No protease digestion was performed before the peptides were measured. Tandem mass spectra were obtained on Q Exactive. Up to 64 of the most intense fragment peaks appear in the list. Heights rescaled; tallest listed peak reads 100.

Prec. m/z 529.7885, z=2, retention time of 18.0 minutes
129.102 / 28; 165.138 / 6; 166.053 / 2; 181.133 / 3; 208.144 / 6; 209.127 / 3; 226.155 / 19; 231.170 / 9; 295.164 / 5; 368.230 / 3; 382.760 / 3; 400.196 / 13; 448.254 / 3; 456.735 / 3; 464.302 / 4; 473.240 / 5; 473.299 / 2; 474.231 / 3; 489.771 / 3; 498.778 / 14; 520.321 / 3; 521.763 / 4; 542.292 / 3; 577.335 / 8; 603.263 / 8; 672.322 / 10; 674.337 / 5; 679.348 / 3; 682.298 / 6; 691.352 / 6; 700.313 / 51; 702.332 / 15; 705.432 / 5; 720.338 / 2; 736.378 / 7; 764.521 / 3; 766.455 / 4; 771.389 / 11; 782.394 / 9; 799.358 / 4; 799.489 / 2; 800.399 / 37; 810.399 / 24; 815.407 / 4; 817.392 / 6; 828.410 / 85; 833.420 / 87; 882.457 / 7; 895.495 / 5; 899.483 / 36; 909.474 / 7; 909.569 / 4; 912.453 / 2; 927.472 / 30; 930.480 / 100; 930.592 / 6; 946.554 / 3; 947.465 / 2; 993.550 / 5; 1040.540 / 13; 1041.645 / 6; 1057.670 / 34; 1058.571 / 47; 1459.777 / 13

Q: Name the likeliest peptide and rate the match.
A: KPPGHSSHVL
ID confidence: 99%
Could also be: none

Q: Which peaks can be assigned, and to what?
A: 208.144 is b2-H2O; 209.127 is b2-NH3; 226.155 is b2; 231.170 is y2; 368.230 is y3; 456.735 is y9-H2O++; 542.292 is y5; 603.263 is int. PGHSSH; 674.337 is b7-NH3; 679.348 is y6; 691.352 is b7; 736.378 is y7; 810.399 is b8-H2O; 815.407 is y8-H2O; 828.410 is b8; 833.420 is y8; 899.483 is a9; 909.474 is b9-H2O; 912.453 is y9-H2O; 927.472 is b9; 930.480 is y9; 1058.571 is precursor

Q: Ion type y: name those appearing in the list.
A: y2, y3, y5, y6, y7, y8 and y9.

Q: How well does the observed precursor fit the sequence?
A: Computed m/z 529.7907, giving -4.2 ppm error.

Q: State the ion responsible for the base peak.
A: m/z 930.480 = y9; the last 9 residues (PPGHSSHVL), charge 1+.